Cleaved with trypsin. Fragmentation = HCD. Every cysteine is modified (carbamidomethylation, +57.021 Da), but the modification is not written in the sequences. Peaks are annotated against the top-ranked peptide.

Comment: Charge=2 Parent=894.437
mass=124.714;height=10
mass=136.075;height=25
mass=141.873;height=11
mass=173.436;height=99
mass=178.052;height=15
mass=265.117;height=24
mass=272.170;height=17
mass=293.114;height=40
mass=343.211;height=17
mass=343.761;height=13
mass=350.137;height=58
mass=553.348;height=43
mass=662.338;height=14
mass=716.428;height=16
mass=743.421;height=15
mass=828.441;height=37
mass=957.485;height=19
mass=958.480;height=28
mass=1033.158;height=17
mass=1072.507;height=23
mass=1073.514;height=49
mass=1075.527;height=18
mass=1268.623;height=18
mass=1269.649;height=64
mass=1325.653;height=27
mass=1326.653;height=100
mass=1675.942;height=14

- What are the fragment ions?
  350.137 = b3 | 553.348 = y5 | 293.114 = b2 | 828.441 = y8 | 1325.653 = y13 | 136.075 = immonium Y | 265.117 = a2 | 1072.507 = y10 | 957.485 = y9 | 1268.623 = y12 | 343.211 = y3 | 272.170 = y2

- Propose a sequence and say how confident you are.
  YEGIGPVDESGMPIAPR (confident)

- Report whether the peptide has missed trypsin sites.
  No site was missed.